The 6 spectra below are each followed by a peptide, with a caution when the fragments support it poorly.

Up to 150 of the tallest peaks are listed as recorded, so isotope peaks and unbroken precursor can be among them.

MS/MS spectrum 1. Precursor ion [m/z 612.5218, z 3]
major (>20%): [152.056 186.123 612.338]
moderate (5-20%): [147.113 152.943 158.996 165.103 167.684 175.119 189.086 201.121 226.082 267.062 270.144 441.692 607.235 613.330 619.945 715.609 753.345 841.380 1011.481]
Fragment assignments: none made
Top hit: no reliable match
Observed mass: 1834.544 Da

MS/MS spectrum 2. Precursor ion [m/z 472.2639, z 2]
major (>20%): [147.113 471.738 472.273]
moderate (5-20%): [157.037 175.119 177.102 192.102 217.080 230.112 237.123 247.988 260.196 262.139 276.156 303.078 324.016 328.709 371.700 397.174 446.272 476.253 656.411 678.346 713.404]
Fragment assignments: none made
Top hit: none found
Observed mass: 942.513 Da

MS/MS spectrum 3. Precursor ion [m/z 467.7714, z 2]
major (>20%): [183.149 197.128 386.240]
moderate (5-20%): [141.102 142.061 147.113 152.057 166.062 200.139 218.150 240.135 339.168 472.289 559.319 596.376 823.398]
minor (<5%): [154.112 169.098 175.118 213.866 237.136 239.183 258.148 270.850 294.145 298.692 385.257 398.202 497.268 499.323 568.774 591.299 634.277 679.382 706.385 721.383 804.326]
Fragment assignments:
147.113 → y1 +K
218.150 → y2 +A
386.240 → y4 +PA
499.323 → y5 +I
596.376 → y6 +P
298.692 → y6 2+
339.168 → b3 +[Gln->pyro-Glu]-QIN
200.139 → y2-H2O
197.128 → a2
141.102 → int(PA-CO)
169.098 → int(PA)
240.135 → int(PAA)
Top hit: [Gln->pyro-Glu]-QINPIPAAK
Certainty: 80%
Competing matches: none of these, probability 20%
Observed mass: 933.528 Da

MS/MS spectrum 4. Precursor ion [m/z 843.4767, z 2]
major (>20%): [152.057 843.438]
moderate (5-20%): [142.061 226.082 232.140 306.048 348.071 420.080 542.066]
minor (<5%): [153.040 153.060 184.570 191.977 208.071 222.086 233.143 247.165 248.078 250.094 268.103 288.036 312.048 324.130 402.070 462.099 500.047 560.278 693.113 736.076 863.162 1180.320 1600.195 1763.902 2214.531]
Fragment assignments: none made
Top hit: unknown
Observed mass: 1684.939 Da

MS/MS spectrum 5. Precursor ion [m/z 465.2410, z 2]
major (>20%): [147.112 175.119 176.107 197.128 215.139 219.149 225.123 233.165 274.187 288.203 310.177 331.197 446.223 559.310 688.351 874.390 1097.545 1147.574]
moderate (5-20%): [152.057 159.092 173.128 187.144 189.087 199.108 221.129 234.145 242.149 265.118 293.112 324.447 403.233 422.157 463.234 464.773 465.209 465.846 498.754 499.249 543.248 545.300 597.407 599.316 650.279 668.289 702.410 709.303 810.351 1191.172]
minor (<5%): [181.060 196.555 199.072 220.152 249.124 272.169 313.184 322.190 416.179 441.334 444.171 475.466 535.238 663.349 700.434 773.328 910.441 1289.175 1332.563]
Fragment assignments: none made
Top hit: no peptide assigned
Observed mass: 928.467 Da

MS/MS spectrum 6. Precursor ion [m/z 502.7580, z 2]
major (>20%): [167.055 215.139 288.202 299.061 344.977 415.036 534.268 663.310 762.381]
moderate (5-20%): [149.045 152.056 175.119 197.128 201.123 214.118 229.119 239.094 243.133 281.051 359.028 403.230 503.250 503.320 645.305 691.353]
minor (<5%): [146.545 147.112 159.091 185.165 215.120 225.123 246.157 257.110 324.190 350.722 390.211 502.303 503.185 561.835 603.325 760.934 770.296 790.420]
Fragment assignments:
175.119 → y1 +R
288.202 → y2 +I
403.230 → y3 +D
534.268 → y4 +M
663.310 → y5 +E
762.381 → y6 +V
243.133 → b2 +EL
645.305 → y5-H2O
225.123 → b2-H2O
324.190 → b3-H2O
215.139 → a2
201.123 → int(VE-CO)
229.119 → int(VE)
Top hit: ELVEMDIR
Certainty: 98%
Elemental formula: C42H73N11O15S | Observed mass: 1003.501 Da | Stretches of unproven order: E1-L2

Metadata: Material from Caenorhabditis elegans was analysed. enzyme=trypsin. Measured on Q Exactive. Multiply charged fragments may be listed at their singly charged m/z, since the data were charge-deconvoluted.